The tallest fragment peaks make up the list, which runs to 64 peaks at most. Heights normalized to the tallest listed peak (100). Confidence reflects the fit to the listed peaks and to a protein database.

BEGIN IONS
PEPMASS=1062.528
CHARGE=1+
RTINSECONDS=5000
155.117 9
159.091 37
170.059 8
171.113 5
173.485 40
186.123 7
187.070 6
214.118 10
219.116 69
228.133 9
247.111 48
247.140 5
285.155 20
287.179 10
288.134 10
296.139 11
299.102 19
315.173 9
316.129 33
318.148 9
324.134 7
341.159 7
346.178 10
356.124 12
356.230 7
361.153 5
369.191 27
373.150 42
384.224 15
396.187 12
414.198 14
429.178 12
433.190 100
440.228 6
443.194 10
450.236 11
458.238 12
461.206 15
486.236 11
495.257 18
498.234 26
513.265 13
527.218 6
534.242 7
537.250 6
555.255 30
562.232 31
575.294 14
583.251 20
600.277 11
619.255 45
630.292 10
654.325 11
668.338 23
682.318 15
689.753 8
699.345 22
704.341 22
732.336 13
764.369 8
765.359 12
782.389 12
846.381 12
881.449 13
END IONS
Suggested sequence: M(+15.99)VWEGLNVV [firm, 99%]
PTMs: oxidation on M1; Monoisotopic mass: 1061.5216 Da; Backbone bonds with an ion: 6 of 8
Assignments:
433.190	b3
219.116	a2
247.111	b2
619.255	b5
373.150	WEG internal
159.091	immonium W
562.232	b4
555.255	b5-CH4SO
369.191	b3-CH4SO
498.234	b4-CH4SO
668.338	b6-CH4SO
704.341	a6
285.155	GLN internal
384.224	GLNV internal
414.198	EGLN internal
881.449	b8-CH4SO
732.336	b6
846.381	b7
486.236	WEGL internal

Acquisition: Source organism: Homo sapiens. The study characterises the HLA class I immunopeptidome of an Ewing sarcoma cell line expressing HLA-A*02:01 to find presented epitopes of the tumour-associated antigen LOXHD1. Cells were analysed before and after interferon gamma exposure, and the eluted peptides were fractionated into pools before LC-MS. Conditions of this sample: run type: fraction series; strain: SK-N-MC expressing HLA-A*02:01; material: cells; health: Ewing sarcoma; treatment: untreated; extract: HLA class I peptides (bb7.2 immunoprecipitation); fraction: 10. No protease digestion was performed before the peptides were measured. Tandem mass spectra were obtained on Orbitrap Fusion.